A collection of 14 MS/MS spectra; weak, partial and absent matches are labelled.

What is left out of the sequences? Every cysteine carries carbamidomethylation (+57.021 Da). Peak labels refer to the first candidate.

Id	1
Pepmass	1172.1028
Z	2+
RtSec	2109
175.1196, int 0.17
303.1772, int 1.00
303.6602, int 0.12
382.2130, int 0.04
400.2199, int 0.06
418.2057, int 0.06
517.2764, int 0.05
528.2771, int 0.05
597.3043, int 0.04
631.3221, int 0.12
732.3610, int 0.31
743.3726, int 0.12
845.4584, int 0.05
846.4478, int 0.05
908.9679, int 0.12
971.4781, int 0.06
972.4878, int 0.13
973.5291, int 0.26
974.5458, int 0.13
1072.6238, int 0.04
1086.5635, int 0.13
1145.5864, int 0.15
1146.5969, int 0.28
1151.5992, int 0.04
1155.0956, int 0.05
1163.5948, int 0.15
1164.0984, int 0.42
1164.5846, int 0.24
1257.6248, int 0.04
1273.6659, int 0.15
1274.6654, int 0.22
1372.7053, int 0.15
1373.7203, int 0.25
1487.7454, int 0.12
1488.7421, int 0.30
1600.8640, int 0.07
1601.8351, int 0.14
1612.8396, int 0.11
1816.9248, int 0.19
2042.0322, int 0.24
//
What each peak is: -
First choice: unassigned

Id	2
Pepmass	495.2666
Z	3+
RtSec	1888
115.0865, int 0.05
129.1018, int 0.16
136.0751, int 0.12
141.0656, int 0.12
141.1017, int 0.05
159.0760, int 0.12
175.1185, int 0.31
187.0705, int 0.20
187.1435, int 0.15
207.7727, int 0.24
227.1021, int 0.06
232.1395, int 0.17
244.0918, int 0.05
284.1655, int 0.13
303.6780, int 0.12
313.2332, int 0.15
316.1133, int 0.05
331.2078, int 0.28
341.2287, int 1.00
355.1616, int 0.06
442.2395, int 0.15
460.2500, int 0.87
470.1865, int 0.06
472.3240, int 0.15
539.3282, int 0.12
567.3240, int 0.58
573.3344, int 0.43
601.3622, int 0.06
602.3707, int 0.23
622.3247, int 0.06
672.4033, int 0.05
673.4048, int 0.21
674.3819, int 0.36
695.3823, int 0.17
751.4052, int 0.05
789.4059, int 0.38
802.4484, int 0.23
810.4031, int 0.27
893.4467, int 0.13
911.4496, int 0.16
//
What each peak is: -
First choice: unassigned

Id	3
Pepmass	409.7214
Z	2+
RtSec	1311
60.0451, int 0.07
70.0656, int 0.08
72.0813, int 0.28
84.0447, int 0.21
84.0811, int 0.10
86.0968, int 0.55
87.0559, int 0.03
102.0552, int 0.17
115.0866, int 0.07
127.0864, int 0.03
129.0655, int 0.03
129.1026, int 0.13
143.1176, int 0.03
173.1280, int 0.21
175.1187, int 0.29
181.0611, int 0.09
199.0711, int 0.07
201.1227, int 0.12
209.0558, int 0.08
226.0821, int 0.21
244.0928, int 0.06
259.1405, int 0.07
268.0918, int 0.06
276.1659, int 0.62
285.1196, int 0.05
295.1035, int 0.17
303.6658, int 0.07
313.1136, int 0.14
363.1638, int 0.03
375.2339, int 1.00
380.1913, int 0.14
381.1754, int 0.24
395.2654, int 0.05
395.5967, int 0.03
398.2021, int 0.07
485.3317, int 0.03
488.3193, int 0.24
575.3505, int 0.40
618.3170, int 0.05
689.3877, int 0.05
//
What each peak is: {"y1+ +R": 175.1187, "y2+ +T": 276.1659, "y3+ +V": 375.2339, "y4+ +L": 488.3193, "y5+ +S": 575.3505, "y6+ +N": 689.3877, "b2+ +EN": 244.0928, "y2-NH3+": 259.1405, "b2-H2O+": 226.0821, "b3-H2O+": 313.1136, "a1+": 102.0552, "SL-CO internal": 173.1280, "SL internal": 201.1227, "S immonium": 60.0451, "V immonium": 72.0813, "E-H2O immonium": 84.0447, "L/I immonium": 86.0968, "N immonium": 87.0559}
First choice: ENSLVTR
Reliability: 98%
Runners-up: none

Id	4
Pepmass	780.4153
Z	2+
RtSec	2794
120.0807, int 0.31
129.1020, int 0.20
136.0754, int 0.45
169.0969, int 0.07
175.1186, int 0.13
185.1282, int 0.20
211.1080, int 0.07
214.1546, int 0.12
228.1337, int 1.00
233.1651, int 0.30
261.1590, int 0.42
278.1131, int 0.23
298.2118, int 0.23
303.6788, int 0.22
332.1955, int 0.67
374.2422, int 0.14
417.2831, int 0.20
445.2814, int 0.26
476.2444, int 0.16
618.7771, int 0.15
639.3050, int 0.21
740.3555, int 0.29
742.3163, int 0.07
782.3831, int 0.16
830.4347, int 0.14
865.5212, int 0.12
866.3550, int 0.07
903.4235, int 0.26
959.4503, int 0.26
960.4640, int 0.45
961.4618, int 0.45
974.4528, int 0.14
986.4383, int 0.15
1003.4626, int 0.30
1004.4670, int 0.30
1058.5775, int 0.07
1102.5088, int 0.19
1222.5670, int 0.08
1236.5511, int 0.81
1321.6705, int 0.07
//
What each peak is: -
First choice: none found

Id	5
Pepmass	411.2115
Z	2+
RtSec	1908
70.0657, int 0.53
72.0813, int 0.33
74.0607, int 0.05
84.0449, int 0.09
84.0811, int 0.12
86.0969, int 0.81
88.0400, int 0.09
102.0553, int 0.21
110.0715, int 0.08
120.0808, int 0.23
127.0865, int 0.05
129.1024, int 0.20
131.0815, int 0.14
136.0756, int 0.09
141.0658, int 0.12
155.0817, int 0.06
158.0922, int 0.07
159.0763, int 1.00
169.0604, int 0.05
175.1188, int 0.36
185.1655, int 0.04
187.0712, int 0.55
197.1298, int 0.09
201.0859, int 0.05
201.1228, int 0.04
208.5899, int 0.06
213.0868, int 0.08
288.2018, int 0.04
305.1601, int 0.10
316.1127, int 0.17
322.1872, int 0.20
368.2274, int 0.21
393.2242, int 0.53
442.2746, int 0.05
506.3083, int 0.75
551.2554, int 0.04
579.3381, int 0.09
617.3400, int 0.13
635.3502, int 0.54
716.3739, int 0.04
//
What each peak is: {"y1+ +R": 175.1188, "y2+ +F": 322.1872, "y3+ +A": 393.2242, "y4+ +L": 506.3083, "y5+ +E": 635.3502, "b2+ +DA": 187.0712, "b3+ +E": 316.1127, "y1-NH3+": 158.0922, "y2-NH3+": 305.1601, "y5-H2O+": 617.3400, "b2-H2O+": 169.0604, "a1+": 88.0400, "a2+": 159.0763, "AE internal": 201.0859, "E-H2O immonium": 84.0449, "L/I immonium": 86.0969, "E immonium": 102.0553, "F immonium": 120.0808}
First choice: DAELAFR
Reliability: 80%
Runners-up: none

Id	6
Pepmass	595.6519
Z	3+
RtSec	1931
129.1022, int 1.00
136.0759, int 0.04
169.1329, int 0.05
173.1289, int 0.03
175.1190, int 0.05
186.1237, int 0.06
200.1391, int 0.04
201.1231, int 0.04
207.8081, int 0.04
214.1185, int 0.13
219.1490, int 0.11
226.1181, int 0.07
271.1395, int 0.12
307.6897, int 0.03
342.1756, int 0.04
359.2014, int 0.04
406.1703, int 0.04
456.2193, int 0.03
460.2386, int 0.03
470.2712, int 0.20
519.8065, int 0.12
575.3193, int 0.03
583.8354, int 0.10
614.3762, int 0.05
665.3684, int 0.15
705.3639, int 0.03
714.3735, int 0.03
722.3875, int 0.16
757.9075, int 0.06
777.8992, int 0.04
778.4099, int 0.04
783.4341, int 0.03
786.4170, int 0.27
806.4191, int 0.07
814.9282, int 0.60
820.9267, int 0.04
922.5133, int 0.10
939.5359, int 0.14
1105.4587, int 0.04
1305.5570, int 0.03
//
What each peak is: -
First choice: none found

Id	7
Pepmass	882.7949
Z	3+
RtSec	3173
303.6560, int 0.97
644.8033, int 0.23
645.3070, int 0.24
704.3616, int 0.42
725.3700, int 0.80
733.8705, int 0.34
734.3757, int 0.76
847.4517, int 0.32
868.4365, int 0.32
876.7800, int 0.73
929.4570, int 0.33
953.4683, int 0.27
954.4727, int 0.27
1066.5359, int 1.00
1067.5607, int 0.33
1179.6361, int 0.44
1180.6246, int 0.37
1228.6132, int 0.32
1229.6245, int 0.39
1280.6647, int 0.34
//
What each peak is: -
First choice: no peptide assigned

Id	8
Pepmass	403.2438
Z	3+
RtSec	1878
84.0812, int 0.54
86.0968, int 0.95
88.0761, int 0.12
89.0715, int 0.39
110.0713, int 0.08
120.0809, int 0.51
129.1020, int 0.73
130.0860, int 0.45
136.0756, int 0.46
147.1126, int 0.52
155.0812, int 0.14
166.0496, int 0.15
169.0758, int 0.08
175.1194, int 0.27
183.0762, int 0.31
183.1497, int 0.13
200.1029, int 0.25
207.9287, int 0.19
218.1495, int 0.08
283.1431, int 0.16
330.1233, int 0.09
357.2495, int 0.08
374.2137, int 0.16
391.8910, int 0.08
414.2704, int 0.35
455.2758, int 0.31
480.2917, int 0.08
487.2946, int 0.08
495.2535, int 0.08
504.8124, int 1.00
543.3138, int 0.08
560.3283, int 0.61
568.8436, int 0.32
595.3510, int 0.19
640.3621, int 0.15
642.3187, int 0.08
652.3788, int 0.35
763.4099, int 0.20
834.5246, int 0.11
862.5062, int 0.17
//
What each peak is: {"y1+ +K": 147.1126, "y3+ +PL": 357.2495, "y4+ +G": 414.2704, "y10++": 504.8124, "b2+ +AQ": 200.1029, "y1-H2O+": 129.1020, "y1-NH3+": 130.0860, "y11-NH3++": 560.3283, "b2-NH3+": 183.0762, "GP internal": 155.0812, "K-NH3 immonium": 84.0812, "L/I immonium": 86.0968}
First choice: AQLPDGLVGPLK
Reliability: 75%
Runners-up: none

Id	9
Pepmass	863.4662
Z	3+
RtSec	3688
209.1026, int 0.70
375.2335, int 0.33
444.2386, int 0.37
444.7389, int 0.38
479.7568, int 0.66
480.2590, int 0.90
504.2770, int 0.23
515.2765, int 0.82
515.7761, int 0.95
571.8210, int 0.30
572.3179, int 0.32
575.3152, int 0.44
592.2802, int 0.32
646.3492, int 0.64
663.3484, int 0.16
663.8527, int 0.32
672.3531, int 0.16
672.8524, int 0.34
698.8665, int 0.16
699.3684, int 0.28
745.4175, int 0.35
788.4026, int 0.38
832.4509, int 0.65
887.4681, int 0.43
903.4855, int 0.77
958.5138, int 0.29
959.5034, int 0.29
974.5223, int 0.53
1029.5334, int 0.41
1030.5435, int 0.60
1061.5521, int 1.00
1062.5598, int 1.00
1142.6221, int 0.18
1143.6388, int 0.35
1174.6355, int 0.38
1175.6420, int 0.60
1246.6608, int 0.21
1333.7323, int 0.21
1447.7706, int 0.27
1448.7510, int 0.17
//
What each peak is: -
First choice: unidentified

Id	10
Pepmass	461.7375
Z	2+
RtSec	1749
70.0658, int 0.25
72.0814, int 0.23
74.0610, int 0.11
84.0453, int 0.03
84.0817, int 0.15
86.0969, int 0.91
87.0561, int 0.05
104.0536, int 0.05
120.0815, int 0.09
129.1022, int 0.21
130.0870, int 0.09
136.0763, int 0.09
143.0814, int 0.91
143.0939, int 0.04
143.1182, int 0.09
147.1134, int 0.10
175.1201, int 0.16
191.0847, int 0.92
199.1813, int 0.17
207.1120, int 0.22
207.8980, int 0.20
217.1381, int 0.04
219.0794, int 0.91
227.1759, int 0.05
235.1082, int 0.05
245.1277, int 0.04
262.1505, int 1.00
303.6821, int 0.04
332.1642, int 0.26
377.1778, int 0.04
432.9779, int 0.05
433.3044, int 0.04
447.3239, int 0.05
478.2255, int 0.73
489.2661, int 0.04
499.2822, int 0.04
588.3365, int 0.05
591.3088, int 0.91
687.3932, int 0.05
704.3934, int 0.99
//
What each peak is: -
First choice: no peptide assigned

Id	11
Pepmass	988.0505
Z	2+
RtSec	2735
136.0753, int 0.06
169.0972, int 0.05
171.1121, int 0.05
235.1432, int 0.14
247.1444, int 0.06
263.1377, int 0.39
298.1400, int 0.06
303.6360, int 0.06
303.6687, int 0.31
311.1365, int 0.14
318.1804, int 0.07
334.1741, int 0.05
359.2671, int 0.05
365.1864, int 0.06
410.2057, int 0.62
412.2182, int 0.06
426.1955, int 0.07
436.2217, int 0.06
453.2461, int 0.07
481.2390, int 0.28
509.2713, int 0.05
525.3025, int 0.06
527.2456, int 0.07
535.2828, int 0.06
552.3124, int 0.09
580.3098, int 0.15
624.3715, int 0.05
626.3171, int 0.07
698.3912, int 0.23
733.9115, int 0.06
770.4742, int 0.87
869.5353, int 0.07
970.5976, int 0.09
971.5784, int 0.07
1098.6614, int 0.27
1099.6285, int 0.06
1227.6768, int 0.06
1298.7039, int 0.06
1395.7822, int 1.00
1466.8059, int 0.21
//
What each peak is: -
First choice: no peptide assigned

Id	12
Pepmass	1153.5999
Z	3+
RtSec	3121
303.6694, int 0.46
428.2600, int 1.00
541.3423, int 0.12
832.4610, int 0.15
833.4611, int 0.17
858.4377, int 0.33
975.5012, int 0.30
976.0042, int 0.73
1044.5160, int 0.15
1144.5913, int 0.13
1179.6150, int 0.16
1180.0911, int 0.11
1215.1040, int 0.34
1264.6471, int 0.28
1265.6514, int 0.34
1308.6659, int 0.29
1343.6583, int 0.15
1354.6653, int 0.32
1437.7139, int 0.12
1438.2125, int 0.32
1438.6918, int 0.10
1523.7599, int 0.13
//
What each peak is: -
First choice: no peptide assigned

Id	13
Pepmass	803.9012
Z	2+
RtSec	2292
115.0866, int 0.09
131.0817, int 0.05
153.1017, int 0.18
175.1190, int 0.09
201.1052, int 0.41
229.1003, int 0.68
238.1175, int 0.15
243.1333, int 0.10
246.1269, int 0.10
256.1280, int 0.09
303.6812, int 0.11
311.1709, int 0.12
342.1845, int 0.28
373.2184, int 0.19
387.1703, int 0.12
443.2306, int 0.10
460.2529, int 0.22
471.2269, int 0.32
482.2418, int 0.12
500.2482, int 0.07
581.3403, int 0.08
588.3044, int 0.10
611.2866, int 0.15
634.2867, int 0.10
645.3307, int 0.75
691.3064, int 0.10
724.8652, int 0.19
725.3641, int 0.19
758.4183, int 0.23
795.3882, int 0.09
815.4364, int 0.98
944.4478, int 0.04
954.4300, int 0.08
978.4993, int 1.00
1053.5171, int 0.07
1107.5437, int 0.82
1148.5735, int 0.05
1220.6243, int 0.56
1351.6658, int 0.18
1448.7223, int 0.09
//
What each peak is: -
First choice: unidentified

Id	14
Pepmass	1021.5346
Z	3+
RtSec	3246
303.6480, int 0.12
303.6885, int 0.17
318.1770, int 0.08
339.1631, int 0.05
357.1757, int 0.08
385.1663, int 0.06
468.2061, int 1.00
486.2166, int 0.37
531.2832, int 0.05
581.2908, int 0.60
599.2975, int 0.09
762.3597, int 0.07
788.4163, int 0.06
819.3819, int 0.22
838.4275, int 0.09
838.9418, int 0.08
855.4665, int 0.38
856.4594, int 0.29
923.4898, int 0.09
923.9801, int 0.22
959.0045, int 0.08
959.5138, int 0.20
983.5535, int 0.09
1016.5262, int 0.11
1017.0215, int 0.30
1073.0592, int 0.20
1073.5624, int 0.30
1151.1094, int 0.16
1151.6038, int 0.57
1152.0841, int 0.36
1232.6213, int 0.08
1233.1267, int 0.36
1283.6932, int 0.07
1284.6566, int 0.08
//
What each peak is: -
First choice: no confident match

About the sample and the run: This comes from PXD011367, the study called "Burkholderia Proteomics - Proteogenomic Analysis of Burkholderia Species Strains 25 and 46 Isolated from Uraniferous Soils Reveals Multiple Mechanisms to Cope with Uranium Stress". Taxonomy: Burkholderia sp. H5.7(2011). Conditions of this sample: strain: SRS-46; genome: SAMN08567954; material: cells; treatment: uranyl nitrate; dose: 1000 µM uranium; time: 1 day; medium: 4 M medium with 0.04% yeast extract. enzyme=trypsin. Instrument for these spectra: Q Exactive.